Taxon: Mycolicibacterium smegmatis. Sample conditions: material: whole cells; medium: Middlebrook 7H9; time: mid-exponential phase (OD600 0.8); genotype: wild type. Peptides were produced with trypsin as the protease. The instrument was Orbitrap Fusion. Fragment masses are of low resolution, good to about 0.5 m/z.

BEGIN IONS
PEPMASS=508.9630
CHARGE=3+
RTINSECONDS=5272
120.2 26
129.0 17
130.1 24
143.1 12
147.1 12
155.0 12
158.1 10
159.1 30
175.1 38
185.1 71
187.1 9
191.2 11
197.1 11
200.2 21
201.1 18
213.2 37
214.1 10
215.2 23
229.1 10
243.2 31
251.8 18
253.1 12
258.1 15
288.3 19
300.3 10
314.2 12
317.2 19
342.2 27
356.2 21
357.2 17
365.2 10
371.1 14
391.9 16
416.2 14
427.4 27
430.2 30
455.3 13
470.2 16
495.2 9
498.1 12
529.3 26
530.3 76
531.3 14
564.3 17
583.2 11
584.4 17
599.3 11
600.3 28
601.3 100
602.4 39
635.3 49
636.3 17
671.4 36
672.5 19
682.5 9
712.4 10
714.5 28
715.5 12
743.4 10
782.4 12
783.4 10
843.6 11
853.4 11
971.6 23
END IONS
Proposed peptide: VIELVGAELANQLR
Confidence in the match: 99%
Modifications: none
Theoretical neutral mass: 1523.8671 Da
Mass error: +0.0 ppm
Bond coverage: 11 of 13
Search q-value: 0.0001
Protein: Phosphoribosylaminoimidazole-succinocarboxamide synthase (purC, A0R4I0)
Order taken from the database: V1-I2, G6-A7
Assigned peaks: y1-NH3 at 158.1, y1 at 175.1, a2 at 185.1, b2 at 213.2, y2 at 288.3, a3 at 314.2, b3 at 342.2, y3 at 416.2, b4 at 455.3, y4 at 530.3, y4 13C at 531.3, y5-NH3 at 584.4, y5 at 601.3, y5 13C at 602.4, y6 at 714.5, y6 13C at 715.5, y7 at 843.6, y9 at 971.6